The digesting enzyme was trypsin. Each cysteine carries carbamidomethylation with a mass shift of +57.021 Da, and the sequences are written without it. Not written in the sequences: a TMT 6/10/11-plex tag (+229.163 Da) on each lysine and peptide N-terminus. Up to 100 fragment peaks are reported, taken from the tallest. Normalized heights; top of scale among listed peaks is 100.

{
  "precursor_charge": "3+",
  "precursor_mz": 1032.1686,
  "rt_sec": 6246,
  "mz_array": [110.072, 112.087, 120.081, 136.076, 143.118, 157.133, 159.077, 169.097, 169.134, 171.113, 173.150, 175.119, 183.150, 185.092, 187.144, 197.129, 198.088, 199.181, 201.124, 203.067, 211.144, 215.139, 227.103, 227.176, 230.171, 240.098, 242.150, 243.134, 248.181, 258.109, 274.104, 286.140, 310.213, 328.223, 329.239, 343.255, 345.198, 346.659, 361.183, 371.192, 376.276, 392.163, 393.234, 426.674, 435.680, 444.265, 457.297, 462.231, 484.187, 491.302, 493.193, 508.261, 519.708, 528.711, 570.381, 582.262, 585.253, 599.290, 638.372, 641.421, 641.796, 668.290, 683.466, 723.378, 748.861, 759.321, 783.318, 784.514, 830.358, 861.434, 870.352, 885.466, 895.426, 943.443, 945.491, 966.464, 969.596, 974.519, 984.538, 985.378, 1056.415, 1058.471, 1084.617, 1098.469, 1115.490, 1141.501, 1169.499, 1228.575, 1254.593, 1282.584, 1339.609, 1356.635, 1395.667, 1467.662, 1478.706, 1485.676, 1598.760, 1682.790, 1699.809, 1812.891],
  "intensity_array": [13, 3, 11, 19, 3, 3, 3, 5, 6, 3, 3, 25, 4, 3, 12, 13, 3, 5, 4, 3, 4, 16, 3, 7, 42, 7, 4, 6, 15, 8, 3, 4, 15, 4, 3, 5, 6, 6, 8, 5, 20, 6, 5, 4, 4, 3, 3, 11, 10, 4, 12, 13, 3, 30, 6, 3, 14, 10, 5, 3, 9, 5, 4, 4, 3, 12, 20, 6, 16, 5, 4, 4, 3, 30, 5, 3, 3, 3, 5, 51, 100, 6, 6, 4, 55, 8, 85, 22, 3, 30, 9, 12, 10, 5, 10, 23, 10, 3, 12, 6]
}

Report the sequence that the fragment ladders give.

Precursor record: m/z 1032.1686 | charge 3+ | neutral mass 3093.484 Da.

y series read C-terminus first; origin at water plus a proton (19.018):
y1 175.119: +156.101 = R
y(n) 361.183: +186.064 = a gap, perhaps W, or A + D, or E + G
y(n) 462.231: +101.048 = T
y(n) 599.290: +137.059 = H
y(n) 759.321: +160.031 = C(+57.02)
y(n) 830.358: +71.037 = A
y(n) 943.443: +113.085 = L/I
y(n) 1058.471: +115.028 = D
y(n) 1115.490: +57.019 = G
y(n) 1228.575: +113.085 = L/I
y(n) 1356.635: +128.060 = Q
y(n) 1485.676: +129.041 = E
y(n) 1598.760: +113.084 = L/I
y(n) 1699.809: +101.049 = T
y(n) 1812.891: +113.082 = L/I
MH+ exceeds the last y ion by 1281.60, corresponding to an unassigned stretch

b ladder, starting at 1.007 for a proton, read from the N-terminus:
b1 393.234: +392.227 = Y with the terminal +229.16
b2 508.261: +115.027 = D
b3 668.290: +160.029 = C(+57.02)
b4 783.318: +115.028 = D
b5 870.352: +87.034 = S
b6 985.378: +115.026 = D
b7 1056.415: +71.037 = A
b8 1169.499: +113.084 = L/I
b9 1282.584: +113.085 = L/I
b10 1395.667: +113.083 = L/I

That gives YDCDSDALLLTLEQLGDLACHT<186.064>R; these steps do not settle the rest. Any L could be I.

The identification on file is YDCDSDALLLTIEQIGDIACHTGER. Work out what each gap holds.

186.064 = GE (calculated 186.064)
The peptide's calculated mass is 3093.459 Da.

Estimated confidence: 99%
Interpreted peaks: 110.07 -> immonium H | 112.09 -> immonium R-NH3 | 136.08 -> immonium Y | 143.12 -> internal IG-CO | 159.08 -> internal TG | 171.11 -> internal IG | 175.12 -> y1 | 187.14 -> internal LT-CO | 197.13 -> internal LT-H2O | 199.18 -> internal LL-CO | 203.07 -> internal DS | 215.14 -> internal LT | 227.18 -> internal LL | 230.17 -> whole tag | 240.10 -> internal EQ-H2O | 242.15 -> internal QI | 243.13 -> internal IE | 258.11 -> internal EQ | 274.10 -> internal SDA | 286.14 -> internal IGD | 310.21 -> internal LLT-H2O | 328.22 -> internal LLT | 361.18 -> y3 | 371.19 -> internal IEQ | 393.23 -> b1 | 462.23 -> y4 | 508.26 -> b2 | 582.26 -> y5-NH3 | 599.29 -> y5 | 668.29 -> b3 | 759.32 -> y6 | 783.32 -> b4 | 830.36 -> y7 | 870.35 -> b5 | 943.44 -> y8 | 985.38 -> b6 | 1056.42 -> b7 | 1058.47 -> y9 | 1098.47 -> y10-NH3 | 1115.49 -> y10 | 1141.50 -> a8 | 1169.50 -> b8 | 1228.58 -> y11 | 1254.59 -> a9 | 1282.58 -> b9 | 1339.61 -> y12-NH3 | 1356.64 -> y12 | 1395.67 -> b10 | 1467.66 -> y13-H2O | 1478.71 -> b11-H2O | 1485.68 -> y13 | 1598.76 -> y14 | 1682.79 -> y15-NH3 | 1699.81 -> y15 | 1812.89 -> y16